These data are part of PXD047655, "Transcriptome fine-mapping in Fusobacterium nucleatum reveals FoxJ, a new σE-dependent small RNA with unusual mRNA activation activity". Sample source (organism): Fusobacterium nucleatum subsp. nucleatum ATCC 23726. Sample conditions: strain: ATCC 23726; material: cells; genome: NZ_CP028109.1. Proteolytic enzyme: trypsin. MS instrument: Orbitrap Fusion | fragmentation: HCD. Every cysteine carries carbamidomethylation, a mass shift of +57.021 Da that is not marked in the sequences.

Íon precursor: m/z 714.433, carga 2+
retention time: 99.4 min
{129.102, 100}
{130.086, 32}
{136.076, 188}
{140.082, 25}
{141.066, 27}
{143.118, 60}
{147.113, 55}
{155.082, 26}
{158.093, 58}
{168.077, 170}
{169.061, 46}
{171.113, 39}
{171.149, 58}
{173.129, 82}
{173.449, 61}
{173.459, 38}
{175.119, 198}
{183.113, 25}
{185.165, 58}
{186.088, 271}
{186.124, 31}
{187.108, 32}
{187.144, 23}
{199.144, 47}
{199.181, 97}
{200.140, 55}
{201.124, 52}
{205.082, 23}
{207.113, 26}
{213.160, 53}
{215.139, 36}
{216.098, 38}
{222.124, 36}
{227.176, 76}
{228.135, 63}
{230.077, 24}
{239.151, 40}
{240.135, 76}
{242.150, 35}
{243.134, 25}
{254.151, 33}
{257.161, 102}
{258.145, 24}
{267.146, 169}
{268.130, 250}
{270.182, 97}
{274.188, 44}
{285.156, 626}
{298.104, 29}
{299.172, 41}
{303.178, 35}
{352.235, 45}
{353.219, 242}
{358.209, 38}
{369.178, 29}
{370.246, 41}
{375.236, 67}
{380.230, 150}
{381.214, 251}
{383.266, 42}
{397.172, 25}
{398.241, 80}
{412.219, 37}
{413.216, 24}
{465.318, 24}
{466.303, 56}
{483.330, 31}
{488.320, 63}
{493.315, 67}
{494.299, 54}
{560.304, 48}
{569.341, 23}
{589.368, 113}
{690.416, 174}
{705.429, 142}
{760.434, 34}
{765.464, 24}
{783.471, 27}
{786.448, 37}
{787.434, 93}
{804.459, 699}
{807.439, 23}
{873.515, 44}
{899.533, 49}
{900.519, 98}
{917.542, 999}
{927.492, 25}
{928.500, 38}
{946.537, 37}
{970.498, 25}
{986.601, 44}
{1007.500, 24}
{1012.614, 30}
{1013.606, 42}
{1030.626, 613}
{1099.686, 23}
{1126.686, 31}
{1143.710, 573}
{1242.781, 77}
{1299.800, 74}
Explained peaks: 175.119: y1, 274.188: y2, 375.236: y3, 488.320: y4, 589.368: y5, 690.416: y6, 804.459: y7, 917.542: y8, 1030.626: y9, 1143.710: y10, 1242.781: y11, 1299.800: y12, 186.088: b2, 285.156: b3, 398.241: b4, 358.209: y3-17, 786.448: y7-18, 787.434: y7-17, 899.533: y8-18, 900.519: y8-17, 1012.614: y9-18, 1013.606: y9-17, 1126.686: y10-17, 168.077: b2-18, 169.061: b2-17, 267.146: b3-18, 268.130: b3-17, 380.230: b4-18, 381.214: b4-17, 493.315: b5-18, 494.299: b5-17, 158.093: a2, 257.161: a3, 370.246: a4, 705.429: precursor-18^2, 173.129: int TV-28, 183.113: int TV-18, 185.165: int VL-28, 187.144: int TL-28, 199.181: int LL-28, 200.140: int LN-28, 201.124: int TV, 213.160: int VL, 215.139: int TL, 216.098: int NT, 227.176: int LL, 228.135: int LN, 270.182: int GVL, 383.266: int GVLL
Top candidate: QGVLLLNTTLTVR
Confidence: firm
Bond coverage: 12 of 12
Protein: Uracil-DNA glycosylase (ung, Q8R634)
Location: 116-128
Organism: Fusobacterium nucleatum
Neutral mass: 1426.851 Da